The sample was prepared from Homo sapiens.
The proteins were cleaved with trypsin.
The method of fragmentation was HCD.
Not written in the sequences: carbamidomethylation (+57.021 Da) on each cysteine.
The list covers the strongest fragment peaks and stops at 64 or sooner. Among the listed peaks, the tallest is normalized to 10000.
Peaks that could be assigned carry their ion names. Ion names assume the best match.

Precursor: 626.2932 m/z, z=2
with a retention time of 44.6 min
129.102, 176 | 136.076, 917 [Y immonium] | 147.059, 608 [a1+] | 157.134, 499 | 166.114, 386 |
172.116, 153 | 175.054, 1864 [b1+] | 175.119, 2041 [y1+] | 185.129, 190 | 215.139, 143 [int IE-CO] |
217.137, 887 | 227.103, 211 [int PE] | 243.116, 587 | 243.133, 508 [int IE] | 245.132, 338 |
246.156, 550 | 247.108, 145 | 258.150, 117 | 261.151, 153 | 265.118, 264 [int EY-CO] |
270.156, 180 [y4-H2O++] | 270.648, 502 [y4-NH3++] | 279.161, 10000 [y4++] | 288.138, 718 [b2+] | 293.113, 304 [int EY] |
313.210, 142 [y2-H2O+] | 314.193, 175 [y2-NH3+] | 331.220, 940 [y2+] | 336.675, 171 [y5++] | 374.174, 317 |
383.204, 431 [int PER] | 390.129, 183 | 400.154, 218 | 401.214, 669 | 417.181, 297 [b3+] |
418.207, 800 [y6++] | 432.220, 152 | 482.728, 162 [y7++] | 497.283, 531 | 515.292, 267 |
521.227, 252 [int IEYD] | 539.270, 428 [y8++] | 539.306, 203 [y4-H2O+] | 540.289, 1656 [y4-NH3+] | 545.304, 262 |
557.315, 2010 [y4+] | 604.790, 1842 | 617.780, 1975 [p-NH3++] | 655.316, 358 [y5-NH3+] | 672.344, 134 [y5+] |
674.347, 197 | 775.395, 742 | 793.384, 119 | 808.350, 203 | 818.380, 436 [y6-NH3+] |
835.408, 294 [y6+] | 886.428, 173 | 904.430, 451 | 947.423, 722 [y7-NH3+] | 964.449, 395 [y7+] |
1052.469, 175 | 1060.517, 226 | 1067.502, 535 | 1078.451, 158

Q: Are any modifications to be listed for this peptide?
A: Yes. Reportable: carbamylation on the N-terminus.

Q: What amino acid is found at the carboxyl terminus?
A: Arginine, R.

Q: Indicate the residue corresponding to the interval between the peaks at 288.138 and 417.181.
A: Observed 129.043, residue mass 129.043, matched to glutamate (E).

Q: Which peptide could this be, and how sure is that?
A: [+43.0058]-MIEYDPERR
Confidence: 99%

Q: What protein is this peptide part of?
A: H/ACA ribonucleoprotein complex subunit DKC1 (DKC1, O60832), residues 204 to 212.